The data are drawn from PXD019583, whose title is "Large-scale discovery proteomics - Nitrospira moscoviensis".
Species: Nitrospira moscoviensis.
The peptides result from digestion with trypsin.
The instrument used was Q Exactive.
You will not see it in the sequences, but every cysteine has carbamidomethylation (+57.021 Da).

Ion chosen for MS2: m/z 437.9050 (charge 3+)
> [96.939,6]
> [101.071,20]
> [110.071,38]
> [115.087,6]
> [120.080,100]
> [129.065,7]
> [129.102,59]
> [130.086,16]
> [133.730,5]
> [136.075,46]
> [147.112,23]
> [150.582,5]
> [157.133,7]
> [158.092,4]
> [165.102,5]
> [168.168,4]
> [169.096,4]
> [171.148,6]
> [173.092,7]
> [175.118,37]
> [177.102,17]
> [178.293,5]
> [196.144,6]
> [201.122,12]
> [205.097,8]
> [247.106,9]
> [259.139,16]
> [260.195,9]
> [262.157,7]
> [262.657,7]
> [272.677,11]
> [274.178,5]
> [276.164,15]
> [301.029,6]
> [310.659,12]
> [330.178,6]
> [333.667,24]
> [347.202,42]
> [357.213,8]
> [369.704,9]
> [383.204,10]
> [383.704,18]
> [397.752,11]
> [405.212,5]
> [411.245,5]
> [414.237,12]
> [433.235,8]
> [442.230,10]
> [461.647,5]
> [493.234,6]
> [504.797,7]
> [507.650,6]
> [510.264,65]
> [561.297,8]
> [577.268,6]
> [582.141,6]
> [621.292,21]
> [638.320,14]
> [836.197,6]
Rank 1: IKDIGFQYATR
Estimated probability: 0.98
PTMs: none; Mass error: -3.9 ppm; Cleavages seen: 6 of 10; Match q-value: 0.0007; Protein's organism: Nitrospira moscoviensis; Measured neutral mass: 1310.693 Da; Order not shown by the fragments: I1-D3, I4-F6
Fragment annotation:
y1	175.118
y2	276.164
y3	347.202
y4	510.264
y5	638.320
b3	357.213
y1-NH3	158.092
y2-NH3	259.139
y3-NH3	330.178
y3-H2O^2	165.102
y4-NH3	493.234
y5-NH3	621.292
y5-H2O^2	310.659
int AT	173.092
int GF-CO	177.102
int GF	205.097
Imm-Q	101.071
Imm-F	120.080
Imm-Y	136.075